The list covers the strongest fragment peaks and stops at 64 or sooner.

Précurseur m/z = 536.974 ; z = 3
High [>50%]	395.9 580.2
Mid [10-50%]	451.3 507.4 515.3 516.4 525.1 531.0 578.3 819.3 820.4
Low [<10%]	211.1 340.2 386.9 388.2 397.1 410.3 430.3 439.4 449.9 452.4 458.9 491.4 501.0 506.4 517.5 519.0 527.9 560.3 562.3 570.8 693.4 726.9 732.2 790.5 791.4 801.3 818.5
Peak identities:
mz,ion
395.9,y4(2+)
580.2,y2 or b9(2+)
819.3,b6
516.4,y7(2+)
451.3,y1
515.3,b8(2+)
578.3,b3
507.4,y7-H2O(2+)
531.0,precursor-H2O(3+)
820.4,b6+i
458.9,b7(2+) or y6-H2O(2+)
449.9,b7-H2O(2+)
570.8,b9-H2O(2+)
410.3,b6(2+)
790.5,y4
506.4,b8-H2O(2+)
693.4,y3
439.4,y5(2+)
452.4,y1+i
430.3,y5-H2O(2+)
791.4,y4+i
Potential peptides:
#1 (tmtpro)-DASPGSPLEK(tmtpro)	confident
Molecular formula: C58[13C]14H119N13[15N]4O23; Matched intensity: 90%; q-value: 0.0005; Source protein: Hydroxymethylglutaryl-CoA synthase, mitochondrial (Hmgcs2, P54869); Location: 428-437; Neutral mass: 1607.900 Da; Order not shown by the fragments: D1-S3, P4-G5

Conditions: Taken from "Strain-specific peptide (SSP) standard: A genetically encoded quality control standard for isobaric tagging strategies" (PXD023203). The sample under study is from Mus musculus. A TMTpro 16-plex reference sample built from liver proteomes of eight genetically divergent mouse strains serves as a standard to measure reporter-ion interference, using peptides carrying strain-specific missense variants. The same mixed standard was injected in triplicate with three acquisition methods (high-resolution MS2, SPS-MS3, real-time-search MS3), each with and without FAIMS ion mobility. Recorded for this sample: material: liver; mixed channels: liver from 8 mouse strains (129S1/SvImJ, A/J, C57BL/6J, CAST/EiJ, NOD/ShiLtJ, NZO/HlLtJ, PWK/PhJ, WSB/EiJ). Cleavage enzyme: trypsin. Instrument: Orbitrap Eclipse (fragmentation by CID). Fragments were measured at unit resolution, so match them within 0.5 m/z.